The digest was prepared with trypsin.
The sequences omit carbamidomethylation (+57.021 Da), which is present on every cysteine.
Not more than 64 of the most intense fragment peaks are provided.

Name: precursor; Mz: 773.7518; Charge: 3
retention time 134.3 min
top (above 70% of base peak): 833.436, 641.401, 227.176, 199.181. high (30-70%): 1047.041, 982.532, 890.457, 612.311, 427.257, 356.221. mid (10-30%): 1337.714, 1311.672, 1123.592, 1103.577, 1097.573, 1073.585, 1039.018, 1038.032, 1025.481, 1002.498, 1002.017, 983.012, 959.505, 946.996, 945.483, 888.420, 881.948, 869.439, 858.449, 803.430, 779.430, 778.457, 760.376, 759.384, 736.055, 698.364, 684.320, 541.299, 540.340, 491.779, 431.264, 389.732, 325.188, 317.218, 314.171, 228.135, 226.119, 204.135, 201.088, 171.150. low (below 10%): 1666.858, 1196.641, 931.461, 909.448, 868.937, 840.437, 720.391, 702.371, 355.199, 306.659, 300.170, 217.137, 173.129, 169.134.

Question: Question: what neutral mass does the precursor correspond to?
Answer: Evaluating 3 × (m/z − 1.00728) gives 2318.234 Da.

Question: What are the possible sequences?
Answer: ILEAINPEKDVDGFHPINIGK
Certainty: 0.99

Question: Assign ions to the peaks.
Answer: 199.181 is a2, 201.088 is internal-EA, 204.135 is y2, 227.176 is b2, 228.135 is internal-IN, 314.171 is internal-LEA, 317.218 is y3, 325.188 is internal-INP, 355.199 is internal-PEK, 356.221 is b3, 389.732 is y7(2+), 427.257 is b4, 431.264 is y4, 491.779 is y9(2+), 540.340 is b5, 641.401 is y6, 684.320 is internal-PEKDVD, 698.364 is y19(3+), 720.391 is y13(2+), 736.055 is y20(3+), 778.457 is y7, 833.436 is y15(2+), 881.948 is y16-NH3(2+), 890.457 is y16(2+), 946.996 is y17(2+), 982.532 is y9, 1002.017 is b18(2+), 1038.032 is y19-H2O(2+), 1047.041 is y19(2+), 1097.573 is y10, 1103.577 is y20(2+), 1123.592 is b10, 1196.641 is y11, 1311.672 is y12, 1337.714 is b12